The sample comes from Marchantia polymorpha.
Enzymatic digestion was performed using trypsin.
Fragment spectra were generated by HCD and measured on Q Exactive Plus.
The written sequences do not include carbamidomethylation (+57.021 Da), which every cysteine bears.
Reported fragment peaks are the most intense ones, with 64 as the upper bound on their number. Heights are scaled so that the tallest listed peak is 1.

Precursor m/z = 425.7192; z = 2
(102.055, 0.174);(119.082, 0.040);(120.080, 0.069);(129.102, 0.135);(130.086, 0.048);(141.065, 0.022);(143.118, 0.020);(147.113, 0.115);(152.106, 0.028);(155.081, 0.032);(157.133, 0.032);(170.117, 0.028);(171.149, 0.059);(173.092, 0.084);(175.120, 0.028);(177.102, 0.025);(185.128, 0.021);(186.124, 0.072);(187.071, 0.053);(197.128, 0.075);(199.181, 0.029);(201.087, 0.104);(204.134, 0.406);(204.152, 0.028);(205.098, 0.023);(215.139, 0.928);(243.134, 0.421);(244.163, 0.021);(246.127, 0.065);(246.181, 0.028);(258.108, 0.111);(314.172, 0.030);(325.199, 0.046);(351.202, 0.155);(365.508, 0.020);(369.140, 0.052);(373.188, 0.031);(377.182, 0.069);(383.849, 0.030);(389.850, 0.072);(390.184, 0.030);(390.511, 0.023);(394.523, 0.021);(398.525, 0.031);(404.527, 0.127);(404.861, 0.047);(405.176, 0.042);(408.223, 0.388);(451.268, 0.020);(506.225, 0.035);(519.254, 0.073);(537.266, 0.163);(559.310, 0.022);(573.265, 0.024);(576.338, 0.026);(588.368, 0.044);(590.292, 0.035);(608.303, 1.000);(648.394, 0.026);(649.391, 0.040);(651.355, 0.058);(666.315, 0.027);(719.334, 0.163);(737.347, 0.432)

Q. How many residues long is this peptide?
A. The peptide has 8 residues.

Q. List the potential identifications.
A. LEAEGFGK, 0.99

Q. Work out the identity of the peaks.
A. 147.11 = y1, 204.13 = y2, 351.20 = y3, 408.22 = y4, 537.27 = y5, 608.30 = y6, 737.35 = y7, 243.13 = b2, 314.17 = b3, 129.10 = y1-H2O, 130.09 = y1-NH3, 186.12 = y2-H2O, 519.25 = y5-H2O, 590.29 = y6-H2O, 719.33 = y7-H2O, 215.14 = a2, 173.09 = int. EA-CO, 177.10 = int. GF-CO, 187.07 = int. EG, 201.09 = int. EA, 205.10 = int. GF, 258.11 = int. AEG, 405.18 = int. AEGF, 102.06 = imm E, 120.08 = imm F

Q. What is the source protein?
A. isoleucine--tRNA ligase (AXG93_1660s1380, A0A176VR60), residues 798 to 805; the same sequence is also encoded elsewhere (other genes: 1).

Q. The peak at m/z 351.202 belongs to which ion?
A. The peak at m/z 351.202 is assigned to y3, which represents the last 3 residues (FGK), charge 1+.